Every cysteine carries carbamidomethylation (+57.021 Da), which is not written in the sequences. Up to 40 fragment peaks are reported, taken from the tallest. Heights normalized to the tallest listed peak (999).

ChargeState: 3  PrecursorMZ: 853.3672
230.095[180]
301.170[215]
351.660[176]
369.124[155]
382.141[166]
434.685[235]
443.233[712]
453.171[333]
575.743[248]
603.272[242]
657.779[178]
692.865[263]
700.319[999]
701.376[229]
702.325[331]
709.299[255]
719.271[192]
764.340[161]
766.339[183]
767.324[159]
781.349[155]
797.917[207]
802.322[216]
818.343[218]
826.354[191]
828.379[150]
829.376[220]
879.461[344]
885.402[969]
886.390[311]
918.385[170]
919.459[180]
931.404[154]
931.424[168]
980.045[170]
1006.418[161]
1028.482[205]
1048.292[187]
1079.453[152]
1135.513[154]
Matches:
  WVDGSSWNFAYW[Dioxidation]AAGQPCPGGGR (prob. 30%)
  another sequence or form (prob. 70%)
Matched peaks: 434.685 is y9-NH3++ | 443.233 is y5+ | 603.272 is y6+ | 700.319 is y7+ | 818.343 is b7+ | 828.379 is y8+ | 885.402 is y9+ | 1079.453 is b9+

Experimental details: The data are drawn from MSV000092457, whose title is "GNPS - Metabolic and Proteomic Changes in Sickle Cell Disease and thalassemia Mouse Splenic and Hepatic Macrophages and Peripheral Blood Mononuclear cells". The sample originates from Mus musculus. Conditions of this sample: material: spleen macrophages; health: beta-thalassemia; genotype: Hbbth3/+ (heterozygous beta1/beta2 globin deletion). Enzymatic digestion was performed using trypsin. The spectra were recorded on timsTOF Pro 2.